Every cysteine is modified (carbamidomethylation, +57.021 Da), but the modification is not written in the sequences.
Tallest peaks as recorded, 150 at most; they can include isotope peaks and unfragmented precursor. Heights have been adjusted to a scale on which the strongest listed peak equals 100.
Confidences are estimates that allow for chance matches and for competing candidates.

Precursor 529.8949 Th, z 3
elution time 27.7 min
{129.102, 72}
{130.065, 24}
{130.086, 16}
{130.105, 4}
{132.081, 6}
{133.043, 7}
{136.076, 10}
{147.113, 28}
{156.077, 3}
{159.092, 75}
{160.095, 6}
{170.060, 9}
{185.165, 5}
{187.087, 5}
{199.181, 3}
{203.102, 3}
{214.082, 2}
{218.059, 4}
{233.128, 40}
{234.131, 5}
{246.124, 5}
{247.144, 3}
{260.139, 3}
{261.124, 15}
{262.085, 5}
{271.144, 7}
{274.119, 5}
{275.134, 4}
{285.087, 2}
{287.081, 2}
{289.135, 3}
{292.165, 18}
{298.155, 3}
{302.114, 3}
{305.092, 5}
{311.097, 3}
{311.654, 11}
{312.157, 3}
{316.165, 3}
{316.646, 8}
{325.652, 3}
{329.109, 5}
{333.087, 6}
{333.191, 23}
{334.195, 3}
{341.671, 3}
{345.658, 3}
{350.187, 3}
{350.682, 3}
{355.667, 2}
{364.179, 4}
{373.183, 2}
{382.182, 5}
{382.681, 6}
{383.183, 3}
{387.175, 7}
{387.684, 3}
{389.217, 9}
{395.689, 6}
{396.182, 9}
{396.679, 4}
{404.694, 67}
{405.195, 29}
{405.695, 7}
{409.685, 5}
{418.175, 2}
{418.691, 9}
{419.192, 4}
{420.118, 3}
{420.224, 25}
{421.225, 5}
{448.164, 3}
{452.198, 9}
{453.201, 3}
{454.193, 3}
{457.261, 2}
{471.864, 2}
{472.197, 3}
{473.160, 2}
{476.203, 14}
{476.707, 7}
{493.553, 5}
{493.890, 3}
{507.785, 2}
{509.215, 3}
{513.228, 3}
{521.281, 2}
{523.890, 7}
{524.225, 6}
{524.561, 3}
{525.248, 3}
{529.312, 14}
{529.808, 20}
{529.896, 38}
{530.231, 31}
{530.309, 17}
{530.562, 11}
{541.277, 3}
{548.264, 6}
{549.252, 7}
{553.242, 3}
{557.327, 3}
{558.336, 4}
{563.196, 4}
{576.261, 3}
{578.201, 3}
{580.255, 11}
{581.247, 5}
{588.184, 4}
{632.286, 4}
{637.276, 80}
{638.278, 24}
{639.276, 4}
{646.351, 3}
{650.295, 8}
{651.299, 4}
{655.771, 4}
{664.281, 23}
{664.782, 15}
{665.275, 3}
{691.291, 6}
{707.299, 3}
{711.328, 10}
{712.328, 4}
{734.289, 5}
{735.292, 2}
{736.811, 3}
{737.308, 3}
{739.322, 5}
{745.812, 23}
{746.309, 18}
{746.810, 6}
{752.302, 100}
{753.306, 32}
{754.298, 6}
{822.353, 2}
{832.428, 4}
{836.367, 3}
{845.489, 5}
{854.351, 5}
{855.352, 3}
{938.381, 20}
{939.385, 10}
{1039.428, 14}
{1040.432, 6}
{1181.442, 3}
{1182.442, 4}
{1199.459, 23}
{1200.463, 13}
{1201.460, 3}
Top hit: PYKCTWDGCSWK (secure, 99%)
Mods: only the fixed ones
Explained intensity: 70%
Cleavages seen: 11 of 11
Annotated peaks: 129.10 = y1-H2O | 130.09 = y1-NH3 | 130.11 = y1-H2O iso1 | 133.04 = imm. C(cam) | 136.08 = imm. Y | 147.11 = y1 | 159.09 = imm. W | 160.10 = imm. W iso1 | 218.06 = GC internal | 233.13 = a2 | 234.13 = a2 iso1 | 246.12 = SW-CO internal | 261.12 = b2 | 262.09 = CT internal | 274.12 = SW internal | 287.08 = GCS-H2O internal | 289.14 = KC internal | 292.17 = YK internal | 302.11 = WD internal | 305.09 = GCS internal | 316.17 = y2-NH3 | 316.65 = b5-H2O(2+) | 325.65 = b5(2+) | 333.09 = DGC internal | 333.19 = y2 | 334.20 = y2 iso1 | 389.22 = b3 | 409.69 = b6-H2O(2+) | 418.69 = b6(2+) | 419.19 = b6(2+) iso1 | 420.12 = DGCS internal | 420.22 = y3 | 421.23 = y3 iso1 | 448.16 = CTW internal | 452.20 = YKC internal | 453.20 = YKC internal iso1 | 476.20 = b7(2+) | 476.71 = b7(2+) iso1 | 523.89 = precursor-H2O(3+) | 524.23 = precursor-H2O(3+) iso1 | 524.56 = precursor-H2O(3+) iso2 | 529.90 = precursor(3+) | 530.23 = precursor(3+) iso1 | 530.56 = precursor(3+) iso2 | 549.25 = b4 | 553.24 = YKCT internal | 576.26 = KCTW internal | 580.26 = y4 | 632.29 = b5-H2O | 637.28 = y5 | 638.28 = y5 iso1 | 639.28 = y5 iso2 | 650.30 = b5 | 651.30 = b5 iso1 | 655.77 = y10-NH3(2+) | 664.28 = y10(2+) | 664.78 = y10(2+) iso1 | 734.29 = y6-H2O | 735.29 = y6-H2O iso1 | 736.81 = y11-H2O(2+) | 737.31 = y11-H2O(2+) iso1 | 745.81 = y11(2+) | 746.31 = y11(2+) iso1 | 746.81 = y11(2+) iso2 | 752.30 = y6 | 753.31 = y6 iso1 | 938.38 = y7 | 939.39 = y7 iso1 | 1039.43 = y8 | 1040.43 = y8 iso1 | 1181.44 = y9-H2O | 1182.44 = y9-NH3 | 1199.46 = y9 | 1200.46 = y9 iso1 | 1201.46 = y9 iso2

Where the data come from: Experimental condition: run type: standard. The peptide ions were fragmented by HCD. No biological sample was used; the peptides were synthesised.